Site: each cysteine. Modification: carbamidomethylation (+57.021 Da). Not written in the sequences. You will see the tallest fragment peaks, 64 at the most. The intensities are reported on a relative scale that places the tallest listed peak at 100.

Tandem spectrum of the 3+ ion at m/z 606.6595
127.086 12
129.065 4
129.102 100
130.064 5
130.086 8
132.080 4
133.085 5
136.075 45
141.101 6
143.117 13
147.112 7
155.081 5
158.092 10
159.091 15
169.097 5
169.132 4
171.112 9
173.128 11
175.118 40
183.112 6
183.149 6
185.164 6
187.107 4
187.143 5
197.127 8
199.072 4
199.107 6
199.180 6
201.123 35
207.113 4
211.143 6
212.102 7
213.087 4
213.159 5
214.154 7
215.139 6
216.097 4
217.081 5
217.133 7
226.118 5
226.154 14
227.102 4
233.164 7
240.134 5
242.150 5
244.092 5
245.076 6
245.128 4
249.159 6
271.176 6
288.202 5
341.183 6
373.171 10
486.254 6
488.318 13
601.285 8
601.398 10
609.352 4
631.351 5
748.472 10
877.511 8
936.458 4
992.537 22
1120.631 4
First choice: DLKEDPKDEFLSLLR
Estimated confidence: confident, 99%
Chemical formula: C81H132N20O27; Calculated monoisotopic mass: 1816.9571 Da; Error: -0.2 ppm; Cleavages seen: 10 of 14; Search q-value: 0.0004
Labelled peaks: y1 175.118 | a2 201.123 | y8 992.537 | y4 488.318 | y6 748.472 | int. KED 373.171 | y1-NH3 158.092 | y5 601.398 | y7 877.511 | b5 601.285 | y2-NH3 271.176 | b4 486.254 | int. DPK 341.183 | y2 288.202 | y10++ 609.352 | y9 1120.631

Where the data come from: Enzyme: trypsin. The peptide ions were fragmented by HCD.